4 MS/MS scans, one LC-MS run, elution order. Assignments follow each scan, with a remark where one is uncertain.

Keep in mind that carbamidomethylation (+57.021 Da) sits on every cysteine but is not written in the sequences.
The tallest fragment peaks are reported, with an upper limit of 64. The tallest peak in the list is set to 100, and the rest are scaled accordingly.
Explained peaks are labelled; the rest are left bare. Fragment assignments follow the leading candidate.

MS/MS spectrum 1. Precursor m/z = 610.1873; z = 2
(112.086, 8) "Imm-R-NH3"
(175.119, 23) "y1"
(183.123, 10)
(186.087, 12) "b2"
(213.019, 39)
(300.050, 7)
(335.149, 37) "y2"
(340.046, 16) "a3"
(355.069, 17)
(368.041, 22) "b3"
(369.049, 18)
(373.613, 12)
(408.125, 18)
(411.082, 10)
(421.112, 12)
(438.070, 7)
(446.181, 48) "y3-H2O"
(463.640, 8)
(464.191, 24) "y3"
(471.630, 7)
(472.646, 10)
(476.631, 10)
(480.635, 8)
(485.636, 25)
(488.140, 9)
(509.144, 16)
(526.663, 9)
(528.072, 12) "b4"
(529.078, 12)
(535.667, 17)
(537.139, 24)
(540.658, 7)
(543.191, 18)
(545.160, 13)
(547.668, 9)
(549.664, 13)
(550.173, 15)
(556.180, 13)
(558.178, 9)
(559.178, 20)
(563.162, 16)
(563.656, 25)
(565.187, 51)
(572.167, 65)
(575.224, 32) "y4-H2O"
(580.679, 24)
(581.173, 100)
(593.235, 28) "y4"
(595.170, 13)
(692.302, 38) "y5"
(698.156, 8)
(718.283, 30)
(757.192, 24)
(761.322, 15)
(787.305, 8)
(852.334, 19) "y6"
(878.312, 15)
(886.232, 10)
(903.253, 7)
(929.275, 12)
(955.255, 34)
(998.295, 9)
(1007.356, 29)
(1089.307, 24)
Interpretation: GQECVEECR, carrying an iron(III) ion in place of three protons (+52.911 Da) at an undetermined site
Certainty: 0.90

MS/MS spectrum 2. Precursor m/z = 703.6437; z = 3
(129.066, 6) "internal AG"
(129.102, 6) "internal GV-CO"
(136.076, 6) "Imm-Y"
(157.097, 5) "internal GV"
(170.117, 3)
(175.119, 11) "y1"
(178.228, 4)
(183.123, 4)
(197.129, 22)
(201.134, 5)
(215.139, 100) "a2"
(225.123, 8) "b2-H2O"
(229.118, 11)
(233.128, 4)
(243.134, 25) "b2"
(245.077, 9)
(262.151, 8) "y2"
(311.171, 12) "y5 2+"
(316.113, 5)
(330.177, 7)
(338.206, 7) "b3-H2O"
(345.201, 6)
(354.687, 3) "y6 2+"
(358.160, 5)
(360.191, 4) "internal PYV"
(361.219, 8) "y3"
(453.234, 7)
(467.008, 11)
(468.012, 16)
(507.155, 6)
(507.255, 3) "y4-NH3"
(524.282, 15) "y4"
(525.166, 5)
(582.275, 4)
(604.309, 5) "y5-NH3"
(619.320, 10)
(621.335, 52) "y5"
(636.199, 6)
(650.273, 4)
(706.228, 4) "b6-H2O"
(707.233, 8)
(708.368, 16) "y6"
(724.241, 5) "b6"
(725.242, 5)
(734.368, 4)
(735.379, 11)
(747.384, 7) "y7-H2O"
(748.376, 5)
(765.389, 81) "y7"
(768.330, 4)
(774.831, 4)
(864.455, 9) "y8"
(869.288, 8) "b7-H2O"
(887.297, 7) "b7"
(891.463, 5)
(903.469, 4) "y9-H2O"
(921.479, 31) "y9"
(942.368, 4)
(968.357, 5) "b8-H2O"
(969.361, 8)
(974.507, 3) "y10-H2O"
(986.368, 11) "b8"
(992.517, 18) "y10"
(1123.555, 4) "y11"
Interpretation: EILDEAYVMAGVGSPYVSR, carrying an iron(III) ion in place of three protons (+52.911 Da) at an undetermined site
Certainty: 0.90

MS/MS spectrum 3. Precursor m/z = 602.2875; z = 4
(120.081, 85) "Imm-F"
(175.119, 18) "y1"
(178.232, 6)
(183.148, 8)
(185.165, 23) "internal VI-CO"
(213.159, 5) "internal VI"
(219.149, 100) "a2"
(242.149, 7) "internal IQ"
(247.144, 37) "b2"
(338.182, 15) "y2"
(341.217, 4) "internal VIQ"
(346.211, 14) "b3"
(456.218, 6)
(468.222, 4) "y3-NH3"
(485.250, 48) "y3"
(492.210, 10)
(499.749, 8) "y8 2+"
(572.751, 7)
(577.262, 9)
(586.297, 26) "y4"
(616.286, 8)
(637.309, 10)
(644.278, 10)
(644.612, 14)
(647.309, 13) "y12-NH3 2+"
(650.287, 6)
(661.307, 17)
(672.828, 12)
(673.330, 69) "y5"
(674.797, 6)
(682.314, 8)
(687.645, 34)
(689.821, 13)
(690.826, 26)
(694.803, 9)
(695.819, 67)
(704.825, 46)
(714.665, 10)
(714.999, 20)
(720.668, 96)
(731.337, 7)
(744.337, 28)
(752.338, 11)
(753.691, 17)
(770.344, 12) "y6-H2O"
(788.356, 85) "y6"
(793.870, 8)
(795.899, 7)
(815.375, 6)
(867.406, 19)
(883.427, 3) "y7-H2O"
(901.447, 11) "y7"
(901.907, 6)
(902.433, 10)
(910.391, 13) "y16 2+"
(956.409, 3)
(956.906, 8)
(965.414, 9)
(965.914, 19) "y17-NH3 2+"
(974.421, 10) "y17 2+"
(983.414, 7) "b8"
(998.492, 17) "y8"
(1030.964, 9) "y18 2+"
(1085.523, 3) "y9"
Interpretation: FVVIQNEDLGPASPLDSTFYR + a calcium ion in place of two protons (+37.947 Da) (site open)
Certainty: 0.90

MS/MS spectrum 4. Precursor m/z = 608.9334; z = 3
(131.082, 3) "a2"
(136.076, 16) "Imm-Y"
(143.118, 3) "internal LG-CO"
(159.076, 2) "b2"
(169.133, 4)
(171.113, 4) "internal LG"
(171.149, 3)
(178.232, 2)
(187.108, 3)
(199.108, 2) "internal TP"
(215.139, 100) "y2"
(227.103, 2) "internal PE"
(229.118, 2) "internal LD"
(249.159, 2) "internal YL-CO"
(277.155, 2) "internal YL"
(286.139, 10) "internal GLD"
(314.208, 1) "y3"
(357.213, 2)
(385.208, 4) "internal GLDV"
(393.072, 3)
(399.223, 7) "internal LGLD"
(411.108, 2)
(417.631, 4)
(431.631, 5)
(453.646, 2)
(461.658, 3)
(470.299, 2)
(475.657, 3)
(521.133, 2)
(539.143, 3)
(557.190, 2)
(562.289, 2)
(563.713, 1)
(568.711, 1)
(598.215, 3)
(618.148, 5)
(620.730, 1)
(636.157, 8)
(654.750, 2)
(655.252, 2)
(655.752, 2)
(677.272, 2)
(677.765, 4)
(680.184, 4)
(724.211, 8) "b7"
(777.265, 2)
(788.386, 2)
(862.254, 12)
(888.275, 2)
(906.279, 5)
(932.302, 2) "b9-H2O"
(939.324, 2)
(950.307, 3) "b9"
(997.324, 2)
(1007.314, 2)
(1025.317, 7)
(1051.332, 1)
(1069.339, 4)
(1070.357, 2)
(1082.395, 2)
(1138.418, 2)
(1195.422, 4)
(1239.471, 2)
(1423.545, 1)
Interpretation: GTPTAENPEYLGLDVPV and an iron(III) ion in place of three protons (+52.911 Da), position not fixed by the fragments
Certainty: 0.40
Alternatives: another sequence or form, 0.60

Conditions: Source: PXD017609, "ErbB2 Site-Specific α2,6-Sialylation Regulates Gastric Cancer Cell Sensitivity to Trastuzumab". The sample was prepared from Homo sapiens. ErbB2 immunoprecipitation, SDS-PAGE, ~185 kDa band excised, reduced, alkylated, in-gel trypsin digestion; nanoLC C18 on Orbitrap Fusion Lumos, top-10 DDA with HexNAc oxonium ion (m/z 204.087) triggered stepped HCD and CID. The sample: material: ErbB2 immunoprecipitate, gel band. Cleaved with trypsin. Tandem mass spectra were obtained by HCD.